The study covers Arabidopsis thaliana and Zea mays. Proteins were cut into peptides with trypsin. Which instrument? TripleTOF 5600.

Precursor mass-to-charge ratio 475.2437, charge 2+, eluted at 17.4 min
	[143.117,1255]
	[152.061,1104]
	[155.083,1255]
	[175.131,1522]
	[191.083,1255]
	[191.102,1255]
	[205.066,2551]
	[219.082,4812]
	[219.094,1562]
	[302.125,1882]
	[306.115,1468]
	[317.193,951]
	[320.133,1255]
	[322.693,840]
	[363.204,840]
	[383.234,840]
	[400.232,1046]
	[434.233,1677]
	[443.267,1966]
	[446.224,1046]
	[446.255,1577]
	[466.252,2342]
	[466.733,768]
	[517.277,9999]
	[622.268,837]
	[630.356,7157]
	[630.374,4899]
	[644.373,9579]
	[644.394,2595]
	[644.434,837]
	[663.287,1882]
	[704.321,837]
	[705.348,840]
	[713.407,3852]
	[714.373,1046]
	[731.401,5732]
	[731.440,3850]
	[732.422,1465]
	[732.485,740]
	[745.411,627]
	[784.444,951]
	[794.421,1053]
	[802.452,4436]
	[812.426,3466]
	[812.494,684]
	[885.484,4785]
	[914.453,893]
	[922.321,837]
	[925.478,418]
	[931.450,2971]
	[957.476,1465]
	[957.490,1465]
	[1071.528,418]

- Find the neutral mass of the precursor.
  Result 948.473 Da; calc: (m/z − 1.00728) × 2.

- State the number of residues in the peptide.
  Its length is 9 residues.

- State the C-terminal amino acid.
  Arginine (R).

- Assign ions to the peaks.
  y3 +AAR = 317.193, y4 +E = 446.224, y5 +A = 517.277, y6 +L = 630.356, y7 +T = 731.401, y8 +A = 802.452, b2 +M[Oxidation]A = 219.082, b3 +T = 320.133, b7 = 704.321, y7-H2O = 713.407, y7-NH3 = 714.373, y8-H2O = 784.444, b2-CH4SO = 155.083, b3-H2O = 302.125, a2 = 191.083, p-H2O^2+ = 466.252, p-NH3^2+ = 466.733

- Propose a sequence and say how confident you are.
  M[Oxidation]ATLAEAAR (confident, 99%)

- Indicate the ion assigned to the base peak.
  m/z 517.277 = y5; the last 5 residues (AEAAR), charge 1+.